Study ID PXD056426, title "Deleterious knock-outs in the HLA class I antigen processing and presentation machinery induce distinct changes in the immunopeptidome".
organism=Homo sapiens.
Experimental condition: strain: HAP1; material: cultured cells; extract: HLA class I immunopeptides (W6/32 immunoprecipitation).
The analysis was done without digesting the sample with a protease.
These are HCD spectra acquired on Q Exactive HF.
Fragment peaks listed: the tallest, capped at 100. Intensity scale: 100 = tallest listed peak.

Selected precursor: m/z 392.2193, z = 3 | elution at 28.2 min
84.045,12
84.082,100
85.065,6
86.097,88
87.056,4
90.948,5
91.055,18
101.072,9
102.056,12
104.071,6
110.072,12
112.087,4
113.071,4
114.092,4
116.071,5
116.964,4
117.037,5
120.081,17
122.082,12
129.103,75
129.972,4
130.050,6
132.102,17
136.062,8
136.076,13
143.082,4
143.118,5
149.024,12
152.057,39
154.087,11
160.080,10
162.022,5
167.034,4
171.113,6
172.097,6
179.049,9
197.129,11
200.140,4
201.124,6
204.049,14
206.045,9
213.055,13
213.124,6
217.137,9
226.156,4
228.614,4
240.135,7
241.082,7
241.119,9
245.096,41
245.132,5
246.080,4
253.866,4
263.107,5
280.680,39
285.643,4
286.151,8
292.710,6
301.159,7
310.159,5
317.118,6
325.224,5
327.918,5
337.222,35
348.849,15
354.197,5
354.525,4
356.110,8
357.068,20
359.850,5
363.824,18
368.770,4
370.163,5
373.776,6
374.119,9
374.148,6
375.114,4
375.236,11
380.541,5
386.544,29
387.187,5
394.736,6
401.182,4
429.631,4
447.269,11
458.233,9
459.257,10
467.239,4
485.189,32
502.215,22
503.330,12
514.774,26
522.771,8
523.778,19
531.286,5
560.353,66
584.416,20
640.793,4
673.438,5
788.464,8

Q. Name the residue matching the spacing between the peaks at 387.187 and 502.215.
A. The residue mass of aspartate (D) is 115.027, which matches the gap of 115.028.

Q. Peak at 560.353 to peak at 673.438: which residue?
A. gap=113.085; residue=leucine or isoleucine (L/I); residue mass=113.084

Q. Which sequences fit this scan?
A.
1. KEEDIGKRSL, 0.99

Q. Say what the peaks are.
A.
- 84.05: imm(E-H2O)
- 84.08: imm(K-NH3)
- 86.10: imm(L/I)
- 102.06: imm(E)
- 112.09: imm(R-NH3)
- 114.09: y1-H2O
- 132.10: y1
- 201.12: y2-H2O
- 240.14: b2-H2O
- 241.12: b2-NH3
- 280.68: y5++
- 337.22: y6++
- 356.11: internal-EED-H2O
- 370.16: b3-NH3
- 374.12: internal-EED
- 375.24: y3
- 386.54: p-NH3+++
- 387.19: b3
- 394.74: y7++
- 459.26: y8++
- 485.19: b4-NH3
- 502.22: b4
- 503.33: y4
- 514.77: y9-H2O++
- 523.78: y9++
- 560.35: y5
- 673.44: y6
- 788.46: y7

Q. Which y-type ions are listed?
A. y1, y3, y4, y5, y6, y7, y8 and y9.

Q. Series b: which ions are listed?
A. b3 and b4.

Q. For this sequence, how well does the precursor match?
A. We calculate m/z 392.2191, so the error is +0.6 ppm.

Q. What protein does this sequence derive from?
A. Calcium-independent phospholipase A2-gamma (PNPLA8, Q9NP80), residues 180 to 189.